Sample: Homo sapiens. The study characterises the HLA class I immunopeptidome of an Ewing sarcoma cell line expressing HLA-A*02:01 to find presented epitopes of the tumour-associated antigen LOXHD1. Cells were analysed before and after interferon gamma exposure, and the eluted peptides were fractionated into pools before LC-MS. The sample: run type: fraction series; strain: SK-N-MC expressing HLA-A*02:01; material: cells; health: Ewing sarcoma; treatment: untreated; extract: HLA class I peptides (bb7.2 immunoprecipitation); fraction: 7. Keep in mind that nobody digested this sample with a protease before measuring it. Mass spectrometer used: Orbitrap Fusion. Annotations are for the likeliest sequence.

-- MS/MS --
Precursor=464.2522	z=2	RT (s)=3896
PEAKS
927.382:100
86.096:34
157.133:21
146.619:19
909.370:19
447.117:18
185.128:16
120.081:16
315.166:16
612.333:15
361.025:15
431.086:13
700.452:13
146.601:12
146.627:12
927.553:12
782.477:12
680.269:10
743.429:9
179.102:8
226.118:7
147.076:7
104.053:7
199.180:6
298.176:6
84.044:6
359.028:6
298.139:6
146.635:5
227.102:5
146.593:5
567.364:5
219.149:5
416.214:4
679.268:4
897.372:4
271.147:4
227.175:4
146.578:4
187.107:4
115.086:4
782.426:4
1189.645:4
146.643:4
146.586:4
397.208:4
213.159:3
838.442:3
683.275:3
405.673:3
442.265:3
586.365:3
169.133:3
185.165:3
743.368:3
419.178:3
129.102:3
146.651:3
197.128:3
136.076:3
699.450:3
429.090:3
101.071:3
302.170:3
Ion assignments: y3 = 315.166; y4 = 416.214; y6 = 612.333; y7 = 743.368; b2 = 185.128; b8 = 838.442; y3-NH3 = 298.139; a2 = 157.133; int(PVT) = 298.176; Q-NH3 immonium = 84.044; L/I immonium = 86.096; Q immonium = 101.071; M immonium = 104.053
Candidate: ALMPVTPQA
Probability: 98%
Modified residues: none; Elemental formula: C41H70N10O12S; Error: +0.3 ppm; Share of listed intensity explained: 24%; Bonds covered: 5 of 8; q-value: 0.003; Protein's organism: Homo sapiens; Precursor neutral mass: 926.490 Da